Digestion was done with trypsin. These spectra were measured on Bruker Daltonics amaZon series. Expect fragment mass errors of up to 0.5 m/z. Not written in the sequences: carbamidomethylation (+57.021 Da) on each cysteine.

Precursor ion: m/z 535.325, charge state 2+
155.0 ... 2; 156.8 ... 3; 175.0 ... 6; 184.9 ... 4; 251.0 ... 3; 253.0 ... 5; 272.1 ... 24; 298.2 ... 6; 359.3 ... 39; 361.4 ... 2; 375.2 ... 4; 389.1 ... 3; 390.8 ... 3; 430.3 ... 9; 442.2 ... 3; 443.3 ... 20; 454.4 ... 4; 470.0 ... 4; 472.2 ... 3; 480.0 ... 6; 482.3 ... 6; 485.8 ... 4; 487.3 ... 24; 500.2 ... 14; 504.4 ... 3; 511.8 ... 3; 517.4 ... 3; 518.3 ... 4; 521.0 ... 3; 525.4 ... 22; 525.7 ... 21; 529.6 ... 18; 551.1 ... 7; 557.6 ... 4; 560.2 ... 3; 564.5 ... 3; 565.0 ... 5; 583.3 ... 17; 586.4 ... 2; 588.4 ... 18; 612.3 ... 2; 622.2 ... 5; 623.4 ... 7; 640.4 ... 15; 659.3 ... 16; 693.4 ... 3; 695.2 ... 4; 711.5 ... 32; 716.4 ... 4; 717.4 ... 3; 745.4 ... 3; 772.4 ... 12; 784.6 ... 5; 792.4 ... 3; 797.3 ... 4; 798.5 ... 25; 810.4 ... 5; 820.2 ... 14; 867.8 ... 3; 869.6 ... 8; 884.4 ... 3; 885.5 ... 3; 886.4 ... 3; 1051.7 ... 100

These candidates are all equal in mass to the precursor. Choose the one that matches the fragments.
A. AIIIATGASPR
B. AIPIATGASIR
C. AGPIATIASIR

A, that is, AIIIATGASPR. b and y ions that find a matching peak: 18 for A, 7 for B and 5 for C.

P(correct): 0.99
Fragment matches:
- 359.3: y3
- 711.5: b8
- 798.5: b9
- 272.1: y2
- 487.3: y5
- 443.3: y9++
- 588.4: y6
- 583.3: b6
- 659.3: y7
- 640.4: b7
- 500.2: y10++
- 772.4: y8
- 430.3: y4
- 298.2: b3
- 175.0: y1
- 482.3: b5
- 693.4: b8-H2O